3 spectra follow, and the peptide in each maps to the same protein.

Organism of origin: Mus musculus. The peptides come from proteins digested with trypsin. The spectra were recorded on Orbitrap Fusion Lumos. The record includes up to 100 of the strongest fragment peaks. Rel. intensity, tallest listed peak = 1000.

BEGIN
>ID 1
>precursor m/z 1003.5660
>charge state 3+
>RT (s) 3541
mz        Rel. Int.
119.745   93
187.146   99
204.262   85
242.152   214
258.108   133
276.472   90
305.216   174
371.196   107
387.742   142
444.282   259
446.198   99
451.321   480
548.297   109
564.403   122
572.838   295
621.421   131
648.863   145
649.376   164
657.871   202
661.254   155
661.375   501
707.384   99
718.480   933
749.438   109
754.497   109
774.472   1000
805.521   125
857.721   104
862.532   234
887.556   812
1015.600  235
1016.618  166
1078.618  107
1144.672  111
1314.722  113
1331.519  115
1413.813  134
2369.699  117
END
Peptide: (tmtpro)-ENLILQETSVVESLATDGSPGLK(tmtpro) (almost certain, 99%)
Ion assignments: 451.321: y1; 564.403: y2; 621.421: y3; 718.480: y4; 805.521: y5; 862.532: y6; 1078.618: y8; 548.297: b2; 661.375: b3; 774.472: b4; 887.556: b5; 1015.600: b6; 1144.672: b7; 1314.722: b9-H2O; 1413.813: b10-H2O; 242.152: internal-LQ; 258.108: internal-QE; 371.196: internal-LQE; 305.216: tag ion

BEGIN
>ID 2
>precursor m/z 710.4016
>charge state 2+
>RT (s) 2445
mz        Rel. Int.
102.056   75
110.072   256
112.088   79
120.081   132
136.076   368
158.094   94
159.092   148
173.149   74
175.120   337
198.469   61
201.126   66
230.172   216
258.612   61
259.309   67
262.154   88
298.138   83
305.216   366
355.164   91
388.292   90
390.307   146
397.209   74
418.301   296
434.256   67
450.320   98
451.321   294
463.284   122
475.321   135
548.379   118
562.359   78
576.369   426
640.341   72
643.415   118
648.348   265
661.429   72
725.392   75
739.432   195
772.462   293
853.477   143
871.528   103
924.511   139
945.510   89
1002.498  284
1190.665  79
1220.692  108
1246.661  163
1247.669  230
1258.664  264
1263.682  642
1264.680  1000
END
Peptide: (tmtpro)-LGPAEVWTSR (almost certain, 99%)
Ion assignments: 175.120: y1; 262.154: y2; 648.348: y5; 1002.498: y9; 418.301: b1; 475.321: b2; 643.415: b4; 772.462: b5; 871.528: b6; 158.094: y1-NH3; 390.307: a1; 355.164: internal-GPAE; 397.209: internal-PAEV; 102.056: imm. E; 112.088: imm. R-NH3; 159.092: imm. W; 305.216: tag ion

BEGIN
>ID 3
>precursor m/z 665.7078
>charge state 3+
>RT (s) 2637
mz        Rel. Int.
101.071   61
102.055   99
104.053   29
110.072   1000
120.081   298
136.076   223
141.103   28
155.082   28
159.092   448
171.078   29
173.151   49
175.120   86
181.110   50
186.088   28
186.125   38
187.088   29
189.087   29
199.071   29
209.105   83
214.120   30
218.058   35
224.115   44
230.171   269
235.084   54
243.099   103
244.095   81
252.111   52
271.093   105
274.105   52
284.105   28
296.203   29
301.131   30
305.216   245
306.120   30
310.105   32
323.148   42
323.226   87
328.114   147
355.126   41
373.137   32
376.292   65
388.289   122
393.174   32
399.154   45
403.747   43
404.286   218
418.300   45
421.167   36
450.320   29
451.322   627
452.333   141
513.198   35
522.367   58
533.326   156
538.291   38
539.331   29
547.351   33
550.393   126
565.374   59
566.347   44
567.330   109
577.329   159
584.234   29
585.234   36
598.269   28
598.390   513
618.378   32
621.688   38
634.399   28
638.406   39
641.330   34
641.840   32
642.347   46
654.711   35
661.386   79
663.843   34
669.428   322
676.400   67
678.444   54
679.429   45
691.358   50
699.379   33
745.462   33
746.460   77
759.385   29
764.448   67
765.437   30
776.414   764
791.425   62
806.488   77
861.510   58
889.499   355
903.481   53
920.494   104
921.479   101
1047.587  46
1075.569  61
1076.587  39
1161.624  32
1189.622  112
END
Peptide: (tmtpro)-VEQDLWNHAFK(tmtpro) (almost certain, 99%)
Ion assignments: 451.322: y1; 598.390: y2; 669.428: y3; 806.488: y4; 403.747: y4++; 404.286: b1; 533.326: b2; 661.386: b3; 776.414: b4; 889.499: b5; 1075.569: b6; 1189.622: b7; 663.843: b8++; 759.385: b4-NH3; 376.292: a1; 1047.587: a6; 1161.624: a7; 181.110: internal-HA-CO; 209.105: internal-HA; 224.115: internal-NH-CO; 244.095: internal-QD; 252.111: internal-NH; 301.131: internal-WN; 323.148: internal-NHA; 355.126: internal-EQD-H2O; 373.137: internal-EQD; 101.071: imm. Q; 102.055: imm. E; 110.072: imm. H; 120.081: imm. F; 159.092: imm. W; 305.216: tag ion

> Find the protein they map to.
Nonsense-mediated mRNA decay factor SMG7 (Smg7, Q5RJH6).

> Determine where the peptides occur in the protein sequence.
LGPAEVWTSR (24-33), VEQDLWNHAFK (56-66), ENLILQETSVVESLATDGSPGLK (501-523).

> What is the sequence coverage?
44 out of 1138 residues (4%).